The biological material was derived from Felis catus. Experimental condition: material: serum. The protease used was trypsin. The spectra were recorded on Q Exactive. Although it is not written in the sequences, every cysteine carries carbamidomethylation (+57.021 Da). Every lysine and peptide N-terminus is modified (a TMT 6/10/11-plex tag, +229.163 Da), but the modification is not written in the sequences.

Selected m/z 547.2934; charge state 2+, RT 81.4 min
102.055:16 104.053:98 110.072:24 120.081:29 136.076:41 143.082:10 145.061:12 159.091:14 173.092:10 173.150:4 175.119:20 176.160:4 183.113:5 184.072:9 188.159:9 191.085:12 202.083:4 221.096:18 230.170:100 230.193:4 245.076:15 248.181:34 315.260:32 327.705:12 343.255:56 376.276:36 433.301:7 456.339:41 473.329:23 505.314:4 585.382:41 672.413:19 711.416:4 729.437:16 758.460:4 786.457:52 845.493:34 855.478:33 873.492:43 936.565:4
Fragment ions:
221.10 → y2
343.26 → b1
456.34 → b2
585.38 → b3
672.41 → b4
729.44 → b5
786.46 → b6
873.49 → b7
855.48 → b7-H2O
315.26 → a1
758.46 → a6
845.49 → a7
145.06 → SG internal
184.07 → SGG-H2O internal
202.08 → SGG internal
102.06 → imm E
104.05 → imm M
230.17 → whole tag
Peptide matches:
1. ILESGGSMA, probability 0.99
Mods: only the fixed ones | Calculated mass: 1092.5688 Da | Precursor error: +3.1 ppm | Backbone bonds with an ion: 7 of 8 | Source protein: C-X-C motif chemokine (PPBP, A0ABI7X6W7) | Position in protein: 107-115 | Species: Felis catus